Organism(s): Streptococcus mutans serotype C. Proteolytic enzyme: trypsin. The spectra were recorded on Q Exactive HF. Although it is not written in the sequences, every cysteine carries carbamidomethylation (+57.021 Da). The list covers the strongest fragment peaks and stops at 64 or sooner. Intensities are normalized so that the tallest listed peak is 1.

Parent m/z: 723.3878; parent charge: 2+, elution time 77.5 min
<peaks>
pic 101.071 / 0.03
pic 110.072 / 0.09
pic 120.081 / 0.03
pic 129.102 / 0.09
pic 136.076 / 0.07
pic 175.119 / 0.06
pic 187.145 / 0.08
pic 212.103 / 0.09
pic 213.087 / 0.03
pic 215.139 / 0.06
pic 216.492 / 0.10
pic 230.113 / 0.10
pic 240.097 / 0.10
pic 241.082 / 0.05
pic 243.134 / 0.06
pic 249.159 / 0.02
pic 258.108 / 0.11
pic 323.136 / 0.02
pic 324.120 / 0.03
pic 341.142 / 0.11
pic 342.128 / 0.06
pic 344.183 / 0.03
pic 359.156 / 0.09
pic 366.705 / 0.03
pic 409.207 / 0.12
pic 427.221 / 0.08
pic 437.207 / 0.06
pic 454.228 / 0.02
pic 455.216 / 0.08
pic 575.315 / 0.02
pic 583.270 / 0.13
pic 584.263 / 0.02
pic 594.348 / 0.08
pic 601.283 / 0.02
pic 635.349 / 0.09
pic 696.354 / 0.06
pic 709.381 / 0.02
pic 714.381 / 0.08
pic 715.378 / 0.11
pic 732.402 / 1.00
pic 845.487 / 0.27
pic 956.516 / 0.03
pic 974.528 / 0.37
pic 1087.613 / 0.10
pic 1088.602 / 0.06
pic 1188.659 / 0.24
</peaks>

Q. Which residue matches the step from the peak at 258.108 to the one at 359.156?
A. The gap is 101.048, which matches threonine (T), residue mass 101.048.

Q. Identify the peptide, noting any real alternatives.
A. QETIELPPLYSR - almost certain

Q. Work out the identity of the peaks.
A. 101.071 a1 | 136.076 Imm-Y | 175.119 y1 | 187.145 TI-CO internal | 215.139 TI internal | 230.113 a2 | 240.097 b2-H2O | 241.082 b2-NH3 | 243.134 IE internal | 258.108 b2 | 341.142 b3-H2O | 342.128 b3-NH3 | 344.183 ETI internal | 359.156 b3 | 366.705 y6²⁺ | 454.228 b4-H2O | 455.216 b4-NH3 | 583.270 b5-H2O | 601.283 b5 | 635.349 y5 | 696.354 b6-H2O | 715.378 y6-NH3 | 732.402 y6 | 845.487 y7 | 956.516 y8-H2O | 974.528 y8 | 1087.613 y9 | 1188.659 y10

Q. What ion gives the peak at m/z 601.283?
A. Ion b5 is the peak at m/z 601.283: the first 5 residues (QETIE), charge 1+.

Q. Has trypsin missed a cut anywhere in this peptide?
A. None were missed.

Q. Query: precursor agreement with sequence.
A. With a calculated m/z of 723.3854, the error comes to +3.4 ppm.